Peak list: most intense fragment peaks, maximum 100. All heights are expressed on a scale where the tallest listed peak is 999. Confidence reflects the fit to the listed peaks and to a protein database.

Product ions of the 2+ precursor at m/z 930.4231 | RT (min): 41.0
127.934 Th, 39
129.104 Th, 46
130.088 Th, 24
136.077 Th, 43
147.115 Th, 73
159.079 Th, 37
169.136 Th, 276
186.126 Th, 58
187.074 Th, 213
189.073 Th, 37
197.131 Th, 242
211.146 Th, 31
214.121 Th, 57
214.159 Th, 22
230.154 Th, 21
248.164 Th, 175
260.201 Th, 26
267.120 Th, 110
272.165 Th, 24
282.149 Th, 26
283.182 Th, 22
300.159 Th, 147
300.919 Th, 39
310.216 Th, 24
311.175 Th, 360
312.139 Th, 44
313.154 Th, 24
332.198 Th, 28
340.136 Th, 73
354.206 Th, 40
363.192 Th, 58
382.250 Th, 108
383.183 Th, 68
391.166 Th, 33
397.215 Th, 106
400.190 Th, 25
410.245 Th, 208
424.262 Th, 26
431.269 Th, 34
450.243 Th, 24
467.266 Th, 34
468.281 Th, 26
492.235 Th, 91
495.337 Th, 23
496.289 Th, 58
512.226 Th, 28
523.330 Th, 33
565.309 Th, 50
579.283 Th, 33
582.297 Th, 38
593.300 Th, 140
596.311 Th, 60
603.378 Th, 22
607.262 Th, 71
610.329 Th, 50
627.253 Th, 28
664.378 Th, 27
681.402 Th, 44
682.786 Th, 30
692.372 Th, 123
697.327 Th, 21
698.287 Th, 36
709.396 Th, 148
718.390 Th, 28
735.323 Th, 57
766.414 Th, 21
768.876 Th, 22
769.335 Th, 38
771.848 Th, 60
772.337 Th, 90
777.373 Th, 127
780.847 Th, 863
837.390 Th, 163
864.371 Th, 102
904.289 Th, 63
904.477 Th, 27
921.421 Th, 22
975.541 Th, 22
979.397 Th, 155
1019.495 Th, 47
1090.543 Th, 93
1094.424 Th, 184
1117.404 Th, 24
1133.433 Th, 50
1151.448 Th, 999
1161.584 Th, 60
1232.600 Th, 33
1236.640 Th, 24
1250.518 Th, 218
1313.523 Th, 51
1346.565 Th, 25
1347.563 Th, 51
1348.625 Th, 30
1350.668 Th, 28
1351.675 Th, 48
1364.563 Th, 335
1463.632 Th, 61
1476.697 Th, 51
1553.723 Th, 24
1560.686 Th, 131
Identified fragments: 147.115 y1+ +K, 248.164 y2+ +T, 363.192 y3+ +D, 492.235 y4+ +E, 607.262 y5+ +D, 735.323 y6+ +Q, 864.371 y7+ +E, 979.397 y8+ +D, 1094.424 y9+ +N[Deamidated], 1151.448 y10+ +G, 1250.518 y11+ +V, 1364.563 y12+ +N, 682.786 y12++, 1463.632 y13+ +V, 1560.686 y14+ +P, 780.847 y14++, 837.390 y15++ +L, 187.074 b2+ +GE, 300.159 b3+ +L, 397.215 b4+ +P, 610.329 b6+ +VN, 709.396 b7+ +V, 766.414 b8+ +G, 129.104 y1-H2O+, 130.088 y1-NH3+, 230.154 y2-H2O+, 1133.433 y10-H2O+, 771.848 y14-H2O++, 772.337 y14-NH3++, 282.149 b3-H2O+, 593.300 b6-NH3+, 692.372 b7-NH3+, 159.079 a2+, 272.165 a3+, 681.402 a7+, 921.421 precursor-H2O++, 169.136 PV-CO internal, 186.126 VN-CO internal, 197.131 PV internal, 211.146 LP internal, 214.121 VN internal, 310.216 LPV internal, 311.175 PVN internal, 410.245 PVNV internal, 424.262 LPVN internal, 467.266 PVNVG internal, 582.297 PVNVGN[Deamidated] internal
Top candidate: GELPVNVGN[Deamidated]DEQDEDTK
Probability correct: 99%
Elemental formula: C75H118N20O35 | Calculated mass: 1858.8068 Da | Precursor mass error: +13.3 ppm | Share of listed intensity explained: 75% | Cleavages seen: 15 of 16 | Measured neutral mass: 1858.832 Da | Residues whose order the peaks leave open: G1-E2

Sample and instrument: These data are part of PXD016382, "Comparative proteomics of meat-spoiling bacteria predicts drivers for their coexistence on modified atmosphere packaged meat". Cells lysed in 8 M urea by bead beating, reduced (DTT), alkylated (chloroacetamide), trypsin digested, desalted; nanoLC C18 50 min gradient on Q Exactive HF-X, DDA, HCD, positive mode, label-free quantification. Conditions of this sample: material: bacterial cells; medium: meat simulation medium; time: exponential growth phase. Proteolytic enzyme: trypsin. The peptide ions were fragmented by HCD; the mass spectrometer was Q Exactive HF-X.